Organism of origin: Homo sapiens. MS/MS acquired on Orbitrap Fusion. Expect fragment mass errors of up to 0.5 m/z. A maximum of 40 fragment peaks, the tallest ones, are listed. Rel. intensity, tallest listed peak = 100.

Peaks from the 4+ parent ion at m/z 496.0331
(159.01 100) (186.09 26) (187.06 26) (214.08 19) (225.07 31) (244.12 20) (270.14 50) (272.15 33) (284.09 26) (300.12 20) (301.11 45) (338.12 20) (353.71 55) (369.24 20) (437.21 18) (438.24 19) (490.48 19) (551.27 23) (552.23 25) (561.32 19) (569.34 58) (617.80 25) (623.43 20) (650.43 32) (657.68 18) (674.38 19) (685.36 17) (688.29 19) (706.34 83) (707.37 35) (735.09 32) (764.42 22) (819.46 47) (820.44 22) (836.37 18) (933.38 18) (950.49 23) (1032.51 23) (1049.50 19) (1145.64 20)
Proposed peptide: IWNVHSVLNVLHSLVDK[+8.0142]
Estimated confidence: 0.99
Elemental formula: C85[13C]6H145N23[15N]2O24 | Theoretical neutral mass: 1980.1036 Da | Precursor error: -0.2 ppm | Explained intensity: 63% | Backbone bonds with an ion: 10 of 16 | Protein: Eukaryotic translation initiation factor 3 subunit L (EIF3L, Q9Y262) | Species: Homo sapiens | Observed mass: 1980.103 Da
Ion assignments: 159.01 W immonium; 706.34 y(6); 569.34 y(5); 353.71 y(6)++; 270.14 y(2); 819.46 y(7); 707.37 y(6) isotope; 272.15 a(2); 650.43 b(5); 735.09 y(13)++; 552.23 y(5)-NH3; 551.27 y(5)-H2O; 1032.51 y(9); 820.44 y(7) isotope; 369.24 y(3); 300.12 b(2); 1145.64 y(10); 561.32 y(15)+++; 490.48 y(13)+++; 688.29 y(6)-H2O; 836.37 b(7)